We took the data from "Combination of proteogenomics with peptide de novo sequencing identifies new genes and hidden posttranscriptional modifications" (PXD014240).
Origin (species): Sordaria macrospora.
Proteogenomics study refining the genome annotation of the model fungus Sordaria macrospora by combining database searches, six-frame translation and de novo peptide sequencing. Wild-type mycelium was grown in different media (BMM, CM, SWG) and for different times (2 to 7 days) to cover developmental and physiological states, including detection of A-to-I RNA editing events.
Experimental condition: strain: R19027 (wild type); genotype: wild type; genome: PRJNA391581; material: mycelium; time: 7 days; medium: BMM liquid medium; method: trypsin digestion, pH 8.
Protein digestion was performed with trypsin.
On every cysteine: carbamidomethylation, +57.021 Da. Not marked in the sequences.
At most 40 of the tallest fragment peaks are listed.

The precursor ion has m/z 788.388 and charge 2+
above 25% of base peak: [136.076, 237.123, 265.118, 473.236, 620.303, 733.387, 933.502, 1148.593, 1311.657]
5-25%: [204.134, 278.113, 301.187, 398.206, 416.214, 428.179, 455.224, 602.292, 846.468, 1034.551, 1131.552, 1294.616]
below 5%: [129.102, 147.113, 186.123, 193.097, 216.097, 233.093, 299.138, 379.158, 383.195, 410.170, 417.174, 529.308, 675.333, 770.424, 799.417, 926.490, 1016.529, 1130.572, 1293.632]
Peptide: TYYNTSLIFGPDGK
Conf.: confident
Modified residues: none
Theoretical neutral mass: 1574.7617 Da
Cleavages seen: 11 of 13
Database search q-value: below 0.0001
Order taken from the database: T1-Y2, P11-D12
Assignments:
ion	m/z
y1-H2O	129.102
imm. Y	136.076
y1	147.113
y2-H2O	186.123
y2	204.134
int(NT)	216.097
a2	237.123
b2	265.118
int(YN)	278.113
int(YNT)	379.158
y4-H2O	398.206
b3-H2O	410.170
y4	416.214
int(FGPD)	417.174
b3	428.179
y5-H2O	455.224
y5	473.236
y6-H2O	602.292
y6	620.303
y7	733.387
y8	846.468
y9	933.502
y10	1034.551
y11	1148.593
y12	1311.657